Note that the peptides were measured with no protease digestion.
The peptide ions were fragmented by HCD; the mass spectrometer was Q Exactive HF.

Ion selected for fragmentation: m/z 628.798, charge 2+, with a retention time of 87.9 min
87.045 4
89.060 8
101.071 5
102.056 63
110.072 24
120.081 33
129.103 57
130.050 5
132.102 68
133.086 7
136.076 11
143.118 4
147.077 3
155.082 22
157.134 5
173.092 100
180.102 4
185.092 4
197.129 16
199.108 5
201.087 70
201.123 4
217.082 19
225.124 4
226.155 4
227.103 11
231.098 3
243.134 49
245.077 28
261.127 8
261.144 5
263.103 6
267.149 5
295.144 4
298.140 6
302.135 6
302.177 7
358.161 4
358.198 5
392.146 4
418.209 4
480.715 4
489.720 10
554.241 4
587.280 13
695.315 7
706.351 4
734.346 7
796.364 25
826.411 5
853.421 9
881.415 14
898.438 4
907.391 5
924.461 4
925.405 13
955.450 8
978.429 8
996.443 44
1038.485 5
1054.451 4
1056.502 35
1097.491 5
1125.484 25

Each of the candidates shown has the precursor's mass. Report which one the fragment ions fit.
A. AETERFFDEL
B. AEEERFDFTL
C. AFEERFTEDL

Select A (AETERFFDEL). Series b and y, matched ions: 12 for A, 4 for B and 4 for C.

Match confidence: 99%
Assignments:
- 173.092: a2
- 201.087: b2
- 132.102: y1
- 102.056: immonium E
- 243.134: y2-H2O
- 996.443: b8
- 1056.502: y8
- 120.081: immonium F
- 245.077: int DE
- 1125.484: b9
- 217.082: int DE-CO
- 881.415: b7
- 587.280: b5
- 489.720: b8-H2O²⁺
- 853.421: a7
- 955.450: y7
- 978.429: b8-H2O
- 734.346: b6
- 302.135: b3
- 263.103: int FD
- 1097.491: a9
- 826.411: y6
- 267.149: int FF-CO
- 1038.485: y8-H2O
- 261.144: y2
- 358.161: y3-H2O
- 706.351: a6
- 295.144: int FF
- 392.146: int FDE
- 554.241: b9-H2O²⁺
- 231.098: int ET